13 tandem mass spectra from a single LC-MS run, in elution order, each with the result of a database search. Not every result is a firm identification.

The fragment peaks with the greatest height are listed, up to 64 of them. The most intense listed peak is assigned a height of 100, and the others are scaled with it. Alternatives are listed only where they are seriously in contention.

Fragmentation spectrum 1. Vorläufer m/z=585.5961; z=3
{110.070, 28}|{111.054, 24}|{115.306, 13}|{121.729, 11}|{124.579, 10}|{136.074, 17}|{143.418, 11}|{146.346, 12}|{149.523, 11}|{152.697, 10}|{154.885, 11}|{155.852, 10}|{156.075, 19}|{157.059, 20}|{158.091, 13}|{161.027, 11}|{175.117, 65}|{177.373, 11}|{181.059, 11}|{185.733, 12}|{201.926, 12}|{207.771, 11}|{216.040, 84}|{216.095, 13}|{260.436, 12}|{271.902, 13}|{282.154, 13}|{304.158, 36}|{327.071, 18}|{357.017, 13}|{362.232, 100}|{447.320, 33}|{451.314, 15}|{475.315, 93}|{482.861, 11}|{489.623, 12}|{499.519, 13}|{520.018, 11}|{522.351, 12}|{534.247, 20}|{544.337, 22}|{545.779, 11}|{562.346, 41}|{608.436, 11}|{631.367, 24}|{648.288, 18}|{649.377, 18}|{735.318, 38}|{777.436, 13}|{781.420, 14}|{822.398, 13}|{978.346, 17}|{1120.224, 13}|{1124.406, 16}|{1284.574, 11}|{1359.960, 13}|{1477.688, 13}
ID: [TMTpro]-GISSQY[Phospho]SNTEER (95%)
Intensity explained: 56%; Backbone bonds with an ion: 10 of 11; Order taken from the database: T9-E10
Interpreted peaks: 175.117: y1, 304.158: y2, 534.247: y4, 648.288: y5, 735.318: y6, 978.346: y7, 362.232: b1, 475.315: b2, 562.346: b3, 649.377: b4, 777.436: b5, 158.091: y1-NH3, 544.337: b3-H2O, 631.367: b4-H2O, 447.320: a2, 216.095: SQ internal, 136.074: immonium Y, 216.040: immonium Y(ph)

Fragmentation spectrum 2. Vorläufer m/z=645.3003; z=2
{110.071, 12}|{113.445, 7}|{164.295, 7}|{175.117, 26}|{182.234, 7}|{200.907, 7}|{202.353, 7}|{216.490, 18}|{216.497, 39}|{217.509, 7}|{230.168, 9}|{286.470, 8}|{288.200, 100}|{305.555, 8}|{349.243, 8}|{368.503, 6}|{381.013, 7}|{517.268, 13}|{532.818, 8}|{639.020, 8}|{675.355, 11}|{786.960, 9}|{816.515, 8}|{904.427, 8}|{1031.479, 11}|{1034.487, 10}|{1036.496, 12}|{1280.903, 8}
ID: [TMTpro]-S[Phospho]VSDNDIR (55%) or [TMTpro]-SVS[Phospho]DNDIR (35%)
Interpreted peaks (top candidate): 175.117: y1, 288.200: y2, 517.268: y4, 675.355: b4-H3PO4, 904.427: b6-H3PO4

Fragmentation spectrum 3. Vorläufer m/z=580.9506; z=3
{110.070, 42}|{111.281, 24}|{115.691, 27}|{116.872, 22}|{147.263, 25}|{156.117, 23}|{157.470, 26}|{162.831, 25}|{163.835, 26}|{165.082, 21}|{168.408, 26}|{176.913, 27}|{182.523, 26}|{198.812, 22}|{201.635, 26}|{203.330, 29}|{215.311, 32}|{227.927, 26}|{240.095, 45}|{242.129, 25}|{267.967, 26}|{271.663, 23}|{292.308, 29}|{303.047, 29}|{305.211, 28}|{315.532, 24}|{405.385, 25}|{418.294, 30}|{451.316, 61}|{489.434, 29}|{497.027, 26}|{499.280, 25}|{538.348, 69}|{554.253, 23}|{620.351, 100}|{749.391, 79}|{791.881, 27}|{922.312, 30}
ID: [TMTpro]-LSDEAS[Phospho]SESK[TMTpro] (55%) or [TMTpro]-LSDEASS[Phospho]ESK[TMTpro] (40%)
Interpreted peaks (top candidate): 451.316: y1, 538.348: y2, 418.294: b1, 620.351: b3, 749.391: b4, 305.211: intact tag

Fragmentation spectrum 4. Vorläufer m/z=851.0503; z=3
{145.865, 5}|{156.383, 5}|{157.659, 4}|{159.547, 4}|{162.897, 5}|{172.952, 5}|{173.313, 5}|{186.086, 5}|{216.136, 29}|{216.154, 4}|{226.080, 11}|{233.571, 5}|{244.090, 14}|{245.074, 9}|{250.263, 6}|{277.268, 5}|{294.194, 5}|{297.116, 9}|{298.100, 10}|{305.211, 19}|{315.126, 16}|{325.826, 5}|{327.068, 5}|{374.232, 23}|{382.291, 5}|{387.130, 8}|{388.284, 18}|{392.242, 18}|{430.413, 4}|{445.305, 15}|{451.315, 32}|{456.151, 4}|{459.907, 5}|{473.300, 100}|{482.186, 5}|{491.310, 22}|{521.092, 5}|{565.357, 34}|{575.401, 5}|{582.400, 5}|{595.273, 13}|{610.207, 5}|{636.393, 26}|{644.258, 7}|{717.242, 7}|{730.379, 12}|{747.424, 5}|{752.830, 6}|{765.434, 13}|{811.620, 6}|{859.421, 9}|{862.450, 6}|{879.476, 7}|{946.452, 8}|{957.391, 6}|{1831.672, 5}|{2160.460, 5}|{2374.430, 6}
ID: [TMTpro]-S[Phospho]VPC[Carbamidomethyl]ESNEANEANEANK[TMTpro] (70%) or [TMTpro]-SVPC[Carbamidomethyl]ES[Phospho]NEANEANEANK[TMTpro] (25%)
Interpreted peaks (top candidate): 451.315: y1, 565.357: y2, 636.393: y3, 765.434: y4, 879.476: y5, 957.391: b5, 747.424: y4-H2O, 862.450: y5-NH3, 473.300: b2-H3PO4, 730.379: b4-H3PO4, 859.421: b5-H3PO4, 946.452: b6-H3PO4, 297.116: NEA-H2O internal, 315.126: NEA internal, 387.130: PC[Carbamidomethyl]E internal, 717.242: PC[Carbamidomethyl]ESNE internal, 305.211: intact tag

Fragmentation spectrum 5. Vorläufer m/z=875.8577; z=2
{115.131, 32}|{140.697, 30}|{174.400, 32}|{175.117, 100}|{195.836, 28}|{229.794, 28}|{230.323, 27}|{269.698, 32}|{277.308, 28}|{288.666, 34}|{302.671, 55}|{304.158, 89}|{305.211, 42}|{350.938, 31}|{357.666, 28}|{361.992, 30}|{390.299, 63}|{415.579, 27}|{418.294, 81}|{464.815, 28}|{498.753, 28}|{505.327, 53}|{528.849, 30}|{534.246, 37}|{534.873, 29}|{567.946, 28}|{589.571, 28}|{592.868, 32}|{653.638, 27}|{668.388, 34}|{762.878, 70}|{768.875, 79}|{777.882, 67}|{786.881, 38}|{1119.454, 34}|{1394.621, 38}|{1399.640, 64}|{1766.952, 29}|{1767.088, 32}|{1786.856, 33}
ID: [TMTpro]-ISYQS[Phospho]SS[Phospho]TEER (45%) or [TMTpro]-ISYQS[Phospho]S[Phospho]STEER (25%) or [TMTpro]-ISYQSS[Phospho]S[Phospho]TEER (20%)
Interpreted peaks (top candidate): 175.117: y1, 304.158: y2, 534.246: y4, 418.294: b1, 505.327: b2, 668.388: b3, 390.299: a1, 305.211: intact tag

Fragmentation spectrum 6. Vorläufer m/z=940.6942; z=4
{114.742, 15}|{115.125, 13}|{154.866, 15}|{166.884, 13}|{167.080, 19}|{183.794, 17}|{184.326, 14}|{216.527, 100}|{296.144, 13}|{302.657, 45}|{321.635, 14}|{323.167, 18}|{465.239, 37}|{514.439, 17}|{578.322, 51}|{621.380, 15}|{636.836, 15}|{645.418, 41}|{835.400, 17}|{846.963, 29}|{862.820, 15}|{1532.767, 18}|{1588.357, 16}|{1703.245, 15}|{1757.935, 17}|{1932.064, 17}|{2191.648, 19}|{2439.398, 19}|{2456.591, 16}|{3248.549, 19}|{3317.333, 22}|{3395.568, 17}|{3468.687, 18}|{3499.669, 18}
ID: [TMTpro]-C[Carbamidomethyl]LPC[Carbamidomethyl]PSQS[Phospho]PSSC[Carbamidomethyl]PPQPC[Carbamidomethyl]TK[TMTpro]PC[Carbamidomethyl]PPK[TMTpro] (35%) or [TMTpro]-C[Carbamidomethyl]LPC[Carbamidomethyl]PS[Phospho]QSPSSC[Carbamidomethyl]PPQPC[Carbamidomethyl]TK[TMTpro]PC[Carbamidomethyl]PPK[TMTpro] (10%) or [TMTpro]-C[Carbamidomethyl]LPC[Carbamidomethyl]PSQSPS[Phospho]SC[Carbamidomethyl]PPQPC[Carbamidomethyl]TK[TMTpro]PC[Carbamidomethyl]PPK[TMTpro] (5%) or [TMTpro]-C[Carbamidomethyl]LPC[Carbamidomethyl]PSQSPSS[Phospho]C[Carbamidomethyl]PPQPC[Carbamidomethyl]TK[TMTpro]PC[Carbamidomethyl]PPK[TMTpro] (5%) or something else (45%)
Interpreted peaks (top candidate): 645.418: y3, 846.963: y9++, 465.239: b1, 578.322: b2, 835.400: b4, 323.167: PPQ internal

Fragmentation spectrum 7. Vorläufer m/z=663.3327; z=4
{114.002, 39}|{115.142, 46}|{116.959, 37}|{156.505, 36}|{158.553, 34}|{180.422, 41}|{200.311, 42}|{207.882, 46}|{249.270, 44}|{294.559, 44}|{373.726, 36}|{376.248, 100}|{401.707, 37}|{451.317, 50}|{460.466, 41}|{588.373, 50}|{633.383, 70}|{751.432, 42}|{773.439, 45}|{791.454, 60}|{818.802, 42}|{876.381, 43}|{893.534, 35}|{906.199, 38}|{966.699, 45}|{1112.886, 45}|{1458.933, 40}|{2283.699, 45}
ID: [TMTpro]-AIGSASEGAQS[Phospho]SLQEVYHK[TMTpro] (45%) or [TMTpro]-AIGSASEGAQSS[Phospho]LQEVYHK[TMTpro] (35%) or [TMTpro]-AIGSAS[Phospho]EGAQSSLQEVYHK[TMTpro] (5%)
Interpreted peaks (top candidate): 451.317: y1, 588.373: y2, 751.432: y3, 376.248: b1, 633.383: b4, 791.454: b6, 773.439: b6-H2O

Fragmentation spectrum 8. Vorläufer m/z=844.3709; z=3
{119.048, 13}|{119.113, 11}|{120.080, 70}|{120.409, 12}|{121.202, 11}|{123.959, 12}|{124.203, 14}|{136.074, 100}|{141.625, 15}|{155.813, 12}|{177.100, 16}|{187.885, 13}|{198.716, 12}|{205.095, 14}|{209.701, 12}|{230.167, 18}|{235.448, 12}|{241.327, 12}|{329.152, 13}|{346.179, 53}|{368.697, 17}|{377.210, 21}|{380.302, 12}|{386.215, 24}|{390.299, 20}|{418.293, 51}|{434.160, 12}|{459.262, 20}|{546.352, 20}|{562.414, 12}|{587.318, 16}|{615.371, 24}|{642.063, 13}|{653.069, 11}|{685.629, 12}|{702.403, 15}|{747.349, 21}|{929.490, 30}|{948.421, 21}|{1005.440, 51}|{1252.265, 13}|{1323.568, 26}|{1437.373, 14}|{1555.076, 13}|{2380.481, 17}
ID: [TMTpro]-LQS[Phospho]SSASYGGGFGGGSC[Carbamidomethyl]QLGGGR (45%) or [TMTpro]-LQSS[Phospho]SASYGGGFGGGSC[Carbamidomethyl]QLGGGR (25%) or [TMTpro]-LQSSS[Phospho]ASYGGGFGGGSC[Carbamidomethyl]QLGGGR (20%) or [TMTpro]-LQSSSAS[Phospho]YGGGFGGGSC[Carbamidomethyl]QLGGGR (5%)
Interpreted peaks (top candidate): 346.179: y4, 459.262: y5, 587.318: y6, 747.349: y7, 948.421: y10, 1005.440: y11, 1323.568: y15, 418.293: b1, 546.352: b2, 329.152: y4-NH3, 615.371: b3-H3PO4, 702.403: b4-H3PO4, 390.299: a1, 177.100: GF-CO internal, 205.095: GF internal, 120.080: immonium F, 136.074: immonium Y

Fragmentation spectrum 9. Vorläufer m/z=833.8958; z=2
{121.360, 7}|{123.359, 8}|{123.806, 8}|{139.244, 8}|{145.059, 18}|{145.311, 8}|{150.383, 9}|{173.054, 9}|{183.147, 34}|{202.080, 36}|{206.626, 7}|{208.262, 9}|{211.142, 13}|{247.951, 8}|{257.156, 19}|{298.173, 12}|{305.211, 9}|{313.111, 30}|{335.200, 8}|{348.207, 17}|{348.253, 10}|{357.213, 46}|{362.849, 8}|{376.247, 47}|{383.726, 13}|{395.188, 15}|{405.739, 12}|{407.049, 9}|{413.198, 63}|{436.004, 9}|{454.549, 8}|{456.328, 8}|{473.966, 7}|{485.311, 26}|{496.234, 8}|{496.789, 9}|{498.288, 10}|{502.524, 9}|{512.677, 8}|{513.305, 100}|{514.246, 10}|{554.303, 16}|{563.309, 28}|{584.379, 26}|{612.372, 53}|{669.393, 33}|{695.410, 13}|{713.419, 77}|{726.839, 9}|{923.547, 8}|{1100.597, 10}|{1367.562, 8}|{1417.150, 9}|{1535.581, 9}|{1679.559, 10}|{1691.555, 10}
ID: [TMTpro]-AHVTS[Phospho]NIC[Carbamidomethyl]QPR (50%) or [TMTpro]-AHVT[Phospho]SNIC[Carbamidomethyl]QPR (35%) or something else (15%)
Interpreted peaks (top candidate): 376.247: b1, 513.305: b2, 612.372: b3, 713.419: b4, 695.410: b4-H2O, 348.253: a1, 485.311: a2, 584.379: a3

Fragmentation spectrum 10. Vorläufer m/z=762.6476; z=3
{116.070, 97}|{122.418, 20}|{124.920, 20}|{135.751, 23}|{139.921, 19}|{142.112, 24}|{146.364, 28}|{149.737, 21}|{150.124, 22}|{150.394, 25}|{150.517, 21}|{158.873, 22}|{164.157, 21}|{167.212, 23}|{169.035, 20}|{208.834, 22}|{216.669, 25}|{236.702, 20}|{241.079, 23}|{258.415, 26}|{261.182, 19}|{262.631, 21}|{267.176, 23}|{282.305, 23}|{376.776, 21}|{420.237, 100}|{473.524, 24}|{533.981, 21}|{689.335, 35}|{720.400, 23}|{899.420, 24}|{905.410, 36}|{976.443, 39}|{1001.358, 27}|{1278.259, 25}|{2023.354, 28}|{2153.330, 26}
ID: [TMTpro]-DPGDSEAPTEEEES[Phospho]EALP (55%) or [TMTpro]-DPGDSEAPT[Phospho]EEEESEALP (35%)
Interpreted peaks (top candidate): 116.070: y1, 420.237: b1, 689.335: b4, 905.410: b6, 976.443: b7

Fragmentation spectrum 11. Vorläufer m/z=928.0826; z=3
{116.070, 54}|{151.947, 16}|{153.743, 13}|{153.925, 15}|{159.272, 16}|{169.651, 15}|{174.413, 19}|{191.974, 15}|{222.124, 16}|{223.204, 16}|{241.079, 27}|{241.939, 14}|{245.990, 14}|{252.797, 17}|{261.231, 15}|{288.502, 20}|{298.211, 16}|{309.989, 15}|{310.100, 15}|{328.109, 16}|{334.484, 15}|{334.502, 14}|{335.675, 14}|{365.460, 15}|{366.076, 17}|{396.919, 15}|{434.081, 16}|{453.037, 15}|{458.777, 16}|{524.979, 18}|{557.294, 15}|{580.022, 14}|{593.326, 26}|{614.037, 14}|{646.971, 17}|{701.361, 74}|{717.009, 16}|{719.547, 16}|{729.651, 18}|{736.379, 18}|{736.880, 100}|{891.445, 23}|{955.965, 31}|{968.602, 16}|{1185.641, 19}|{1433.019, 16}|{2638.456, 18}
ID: [TMTpro]-ILNRDPGDSEAPT[Phospho]EEEESEALP (85%) or something else (15%)
Intensity explained: 35%; Backbone bonds with an ion: 5 of 21; Order taken from the database: I1-D5, P6-D8, S9-E10, P12-L21
Interpreted peaks: 116.070: y1, 458.777: b5++, 1185.641: b8, 593.326: b8++, 701.361: b10++, 736.880: b11++, 891.445: b14-H3PO4++, 955.965: b15-H3PO4++

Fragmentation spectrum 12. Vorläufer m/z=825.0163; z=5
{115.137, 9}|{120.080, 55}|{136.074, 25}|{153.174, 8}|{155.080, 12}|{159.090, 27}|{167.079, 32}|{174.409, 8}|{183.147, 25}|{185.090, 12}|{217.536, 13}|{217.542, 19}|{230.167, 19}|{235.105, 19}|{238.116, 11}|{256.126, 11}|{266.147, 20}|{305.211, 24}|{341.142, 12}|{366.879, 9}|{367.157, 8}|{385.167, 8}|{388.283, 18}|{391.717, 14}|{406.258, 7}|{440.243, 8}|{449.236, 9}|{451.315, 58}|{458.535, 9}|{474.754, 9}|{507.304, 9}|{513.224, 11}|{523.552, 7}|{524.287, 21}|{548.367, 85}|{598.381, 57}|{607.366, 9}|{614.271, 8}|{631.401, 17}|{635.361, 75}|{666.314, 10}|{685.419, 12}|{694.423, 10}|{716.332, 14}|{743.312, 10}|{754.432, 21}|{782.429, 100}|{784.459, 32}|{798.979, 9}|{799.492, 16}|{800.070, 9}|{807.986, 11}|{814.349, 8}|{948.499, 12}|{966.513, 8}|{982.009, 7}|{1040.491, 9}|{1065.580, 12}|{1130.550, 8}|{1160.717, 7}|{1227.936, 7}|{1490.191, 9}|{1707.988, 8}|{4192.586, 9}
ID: [TMTpro]-TTQFPSVYAVPGTEQTEAVGGLS[Phospho]SK[TMTpro]PAT[Phospho]PK[TMTpro] (30%) or [TMTpro]-TTQFPSVY[Phospho]AVPGTEQTEAVGGLSSK[TMTpro]PAT[Phospho]PK[TMTpro] (20%) or [TMTpro]-TTQFPSVYAVPGTEQTEAVGGLSS[Phospho]K[TMTpro]PAT[Phospho]PK[TMTpro] (15%) or [TMTpro]-TTQFPSVYAVPGTEQT[Phospho]EAVGGLSSK[TMTpro]PAT[Phospho]PK[TMTpro] (10%) or something else (25%)
Interpreted peaks (top candidate): 451.315: y1, 548.367: y2, 449.236: y5++, 406.258: b1, 507.304: b2, 635.361: b3, 782.429: b4, 966.513: b6, 1065.580: b7, 631.401: y3-H3PO4, 799.492: y5-H3PO4, 982.009: y13-H2O++, 948.499: b6-H2O, 607.366: a3, 754.432: a4, 155.080: PG internal, 167.079: PS-H2O internal, 185.090: PS internal, 235.105: YA internal, 238.116: PGT-H2O internal, 256.126: PGT internal, 385.167: PGTE internal, 513.224: PGTEQ internal, 614.271: PGTEQT internal, 120.080: immonium F, 136.074: immonium Y, 305.211: intact tag

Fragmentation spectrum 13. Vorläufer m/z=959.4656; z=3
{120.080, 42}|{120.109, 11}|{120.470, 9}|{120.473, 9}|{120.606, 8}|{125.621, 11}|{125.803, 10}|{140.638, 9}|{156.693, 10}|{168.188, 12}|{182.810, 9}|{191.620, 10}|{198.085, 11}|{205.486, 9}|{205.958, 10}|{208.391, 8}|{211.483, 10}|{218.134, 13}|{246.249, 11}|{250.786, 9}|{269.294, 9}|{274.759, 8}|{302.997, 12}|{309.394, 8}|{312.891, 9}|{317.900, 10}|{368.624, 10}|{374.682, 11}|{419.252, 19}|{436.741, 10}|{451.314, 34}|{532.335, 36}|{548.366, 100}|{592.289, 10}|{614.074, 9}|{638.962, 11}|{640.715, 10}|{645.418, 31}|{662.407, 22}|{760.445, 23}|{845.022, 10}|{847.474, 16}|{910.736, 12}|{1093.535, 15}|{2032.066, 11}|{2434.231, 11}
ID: [TMTpro]-NLIDSMDQSAFAGFS[Phospho]FVNPK[TMTpro] (60%) or [TMTpro]-NLIDSMDQS[Phospho]AFAGFSFVNPK[TMTpro] (30%)
Interpreted peaks (top candidate): 451.314: y1, 548.366: y2, 662.407: y3, 419.252: b1, 532.335: b2, 645.418: b3, 760.445: b4, 847.474: b5, 1093.535: b7, 120.080: immonium F

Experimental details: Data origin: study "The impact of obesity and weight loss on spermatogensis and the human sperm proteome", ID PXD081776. Source species: Homo sapiens. Protease: trypsin. Spectra from Q Exactive, fragmentation method HCD.